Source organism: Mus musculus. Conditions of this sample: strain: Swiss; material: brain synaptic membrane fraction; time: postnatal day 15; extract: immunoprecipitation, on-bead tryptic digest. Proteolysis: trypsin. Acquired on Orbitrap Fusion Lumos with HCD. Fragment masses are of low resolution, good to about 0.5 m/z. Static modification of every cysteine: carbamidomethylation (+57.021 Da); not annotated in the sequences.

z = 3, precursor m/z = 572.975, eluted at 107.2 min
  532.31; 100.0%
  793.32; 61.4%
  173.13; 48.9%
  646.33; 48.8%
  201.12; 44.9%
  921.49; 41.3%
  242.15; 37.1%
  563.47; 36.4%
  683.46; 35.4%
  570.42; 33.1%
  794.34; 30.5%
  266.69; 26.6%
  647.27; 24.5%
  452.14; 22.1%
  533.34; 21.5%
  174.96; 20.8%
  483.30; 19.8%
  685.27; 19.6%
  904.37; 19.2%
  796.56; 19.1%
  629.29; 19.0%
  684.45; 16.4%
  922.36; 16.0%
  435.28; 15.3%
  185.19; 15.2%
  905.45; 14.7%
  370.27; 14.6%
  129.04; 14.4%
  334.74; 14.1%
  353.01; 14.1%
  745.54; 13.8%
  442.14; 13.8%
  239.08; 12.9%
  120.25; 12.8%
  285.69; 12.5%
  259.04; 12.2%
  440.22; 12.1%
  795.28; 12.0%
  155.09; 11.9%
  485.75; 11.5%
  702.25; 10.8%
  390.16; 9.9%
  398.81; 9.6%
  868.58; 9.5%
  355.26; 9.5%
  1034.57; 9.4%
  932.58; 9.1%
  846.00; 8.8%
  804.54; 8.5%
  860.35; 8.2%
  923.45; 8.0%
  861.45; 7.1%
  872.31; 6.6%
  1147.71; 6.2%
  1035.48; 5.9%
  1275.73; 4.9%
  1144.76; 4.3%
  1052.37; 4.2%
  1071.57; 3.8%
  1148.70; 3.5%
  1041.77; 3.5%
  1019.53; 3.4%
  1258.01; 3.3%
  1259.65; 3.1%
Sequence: SLIQQLLQFNPMER - very high
Mods: none
Intensity explained: 59%
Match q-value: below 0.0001
Observed mass: 1715.903 Da
Order not fixed by the main ion series: S1-L2, M12-R14
Fragment annotation: F immonium = 120.25; a2 = 173.13; b2 = 201.12; y4^2 = 266.69; b5^2 = 285.69; b7^2 = 398.81; y3 = 435.28; y4 = 532.31; y4 iso1 = 533.34; b5 = 570.42; y5-NH3 or y10-H2O^2 = 629.29; y5 = 646.33; y5 iso1 = 647.27; b6 = 683.46; b6 iso1 = 684.45; y11^2 = 702.25; y6 = 793.32; y6 iso1 = 794.34; b7 = 796.56; y7 = 921.49; y7 iso1 = 922.36; y8 = 1034.57; y8 iso1 = 1035.48; b9 = 1071.57; y9 = 1147.71; y9 iso1 = 1148.70; y10 = 1275.73